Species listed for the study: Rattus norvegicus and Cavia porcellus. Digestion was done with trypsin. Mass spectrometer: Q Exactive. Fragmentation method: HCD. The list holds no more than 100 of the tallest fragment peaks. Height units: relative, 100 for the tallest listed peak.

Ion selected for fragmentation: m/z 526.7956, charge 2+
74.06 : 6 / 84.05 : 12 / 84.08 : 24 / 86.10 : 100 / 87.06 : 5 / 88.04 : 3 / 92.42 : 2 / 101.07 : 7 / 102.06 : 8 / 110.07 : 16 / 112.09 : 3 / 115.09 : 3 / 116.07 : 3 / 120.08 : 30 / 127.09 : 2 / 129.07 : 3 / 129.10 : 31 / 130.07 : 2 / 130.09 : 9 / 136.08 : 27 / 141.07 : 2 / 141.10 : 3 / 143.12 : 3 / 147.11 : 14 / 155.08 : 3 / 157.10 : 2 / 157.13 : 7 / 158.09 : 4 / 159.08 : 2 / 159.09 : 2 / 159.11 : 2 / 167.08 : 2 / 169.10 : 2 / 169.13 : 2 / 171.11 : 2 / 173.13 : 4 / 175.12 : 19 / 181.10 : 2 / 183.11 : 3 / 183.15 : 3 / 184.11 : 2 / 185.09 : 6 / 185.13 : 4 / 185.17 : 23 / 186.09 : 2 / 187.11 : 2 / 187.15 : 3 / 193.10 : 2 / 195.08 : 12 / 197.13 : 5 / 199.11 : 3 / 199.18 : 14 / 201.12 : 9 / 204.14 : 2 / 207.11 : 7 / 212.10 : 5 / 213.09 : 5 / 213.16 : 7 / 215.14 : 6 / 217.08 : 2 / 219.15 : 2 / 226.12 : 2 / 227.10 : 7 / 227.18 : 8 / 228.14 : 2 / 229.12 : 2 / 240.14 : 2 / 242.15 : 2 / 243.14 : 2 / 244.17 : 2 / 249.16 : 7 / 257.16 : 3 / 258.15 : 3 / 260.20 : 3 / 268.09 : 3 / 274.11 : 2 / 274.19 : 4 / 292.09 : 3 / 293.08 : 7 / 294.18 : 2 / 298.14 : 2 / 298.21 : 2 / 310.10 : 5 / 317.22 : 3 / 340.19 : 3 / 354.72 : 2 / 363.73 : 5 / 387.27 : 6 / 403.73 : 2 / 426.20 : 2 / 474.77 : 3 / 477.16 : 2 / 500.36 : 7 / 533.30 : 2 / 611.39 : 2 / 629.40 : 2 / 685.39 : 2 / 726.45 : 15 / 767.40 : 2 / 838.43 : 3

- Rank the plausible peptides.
  NPDPELLVR (almost certain)

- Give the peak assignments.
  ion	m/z
y1	175.12
y2	274.19
y3	387.27
y4	500.36
y5	629.40
y6	726.45
y6 2+	363.73
b2	212.10
y1-NH3	158.09
y2-NH3	257.16
y5-H2O	611.39
y6-H2O 2+	354.72
b2-NH3	195.08
b3-NH3	310.10
a1	87.06
a2	184.11
internal PEL	340.19
imm E-H2O	84.05
imm L/I	86.10
imm D	88.04
imm E	102.06
imm R-NH3	112.09

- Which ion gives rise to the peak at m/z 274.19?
  Identity of m/z 274.19: y2 - the last 2 residues (VR), charge 1+.

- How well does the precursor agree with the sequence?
  The error is +9.9 ppm relative to the theoretical m/z of 526.7904.

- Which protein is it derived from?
  Neutral alpha-glucosidase AB (GANAB, H0V1E2, Cavia porcellus), residues 673 to 681.

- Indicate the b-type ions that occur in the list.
  b2.